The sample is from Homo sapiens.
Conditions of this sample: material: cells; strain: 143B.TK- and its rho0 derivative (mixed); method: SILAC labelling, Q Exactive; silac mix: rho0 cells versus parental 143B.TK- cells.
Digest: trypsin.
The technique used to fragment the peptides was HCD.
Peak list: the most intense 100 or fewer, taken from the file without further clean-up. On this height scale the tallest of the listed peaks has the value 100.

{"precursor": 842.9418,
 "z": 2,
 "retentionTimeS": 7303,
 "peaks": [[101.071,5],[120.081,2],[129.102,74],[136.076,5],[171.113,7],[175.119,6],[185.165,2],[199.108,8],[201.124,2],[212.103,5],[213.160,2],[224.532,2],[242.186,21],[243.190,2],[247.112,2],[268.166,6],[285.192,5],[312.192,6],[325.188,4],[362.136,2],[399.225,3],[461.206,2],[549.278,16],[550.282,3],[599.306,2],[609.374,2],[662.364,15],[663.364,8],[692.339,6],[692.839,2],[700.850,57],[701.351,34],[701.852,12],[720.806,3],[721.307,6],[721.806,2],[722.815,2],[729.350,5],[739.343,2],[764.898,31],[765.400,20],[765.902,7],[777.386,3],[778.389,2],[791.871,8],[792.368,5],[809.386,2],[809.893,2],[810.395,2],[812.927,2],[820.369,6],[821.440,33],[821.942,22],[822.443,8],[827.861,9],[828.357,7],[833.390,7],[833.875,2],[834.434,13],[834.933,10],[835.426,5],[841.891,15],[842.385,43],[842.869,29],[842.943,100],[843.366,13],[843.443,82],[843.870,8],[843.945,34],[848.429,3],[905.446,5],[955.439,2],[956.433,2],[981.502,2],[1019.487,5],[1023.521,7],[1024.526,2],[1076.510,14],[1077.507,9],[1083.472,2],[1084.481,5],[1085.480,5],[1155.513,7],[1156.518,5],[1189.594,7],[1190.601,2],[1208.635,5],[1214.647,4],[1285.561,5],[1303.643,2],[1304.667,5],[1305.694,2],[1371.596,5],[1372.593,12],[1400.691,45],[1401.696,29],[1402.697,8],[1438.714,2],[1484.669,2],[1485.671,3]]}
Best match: [Carbamyl]-LKPNLGNGADLPNYR (very high)
Modified residues: carbamylation on the N-terminus | Elemental formula: C73H117N23O23 | Monoisotopic mass: 1683.8693 Da | Precursor error: -0.1 ppm | Intensity explained: 65% | Protein's organism: Homo sapiens | Neutral mass: 1683.869 Da
Interpreted peaks:
- a1, 129.10
- immonium Y, 136.08
- int. LG, 171.11
- y1, 175.12
- int. PN, 212.10
- b2-NH3, 268.17
- b2, 285.19
- int. PNL, 325.19
- y4, 549.28
- y4+i, 550.28
- b5, 609.37
- y5, 662.36
- y5+i, 663.36
- y13-NH3^2, 692.34
- y13-NH3^2+i, 692.84
- y13^2, 700.85
- y13^2+i, 701.35
- y13^2+2i, 701.85
- y14^2, 764.90
- y14^2+i, 765.40
- y14^2+2i, 765.90
- y6, 777.39
- y6+i, 778.39
- prec-NH3^2, 834.43
- prec-NH3^2+i, 834.93
- prec^2, 842.94
- prec^2+i, 843.44
- prec^2+2i, 843.95
- y7, 848.43
- y8, 905.45
- y9, 1019.49
- b10, 1023.52
- b10+i, 1024.53
- y10, 1076.51
- y10+i, 1077.51
- y11, 1189.59
- y11+i, 1190.60
- y12, 1303.64
- y13, 1400.69
- y13+i, 1401.70
- y13+2i, 1402.70
Looks chimeric with: TPLSEAEFEEIM[Oxidation]NR (2+), giving b2 199.11, b3 312.19, b4 399.23, b6 599.31, y8 1083.47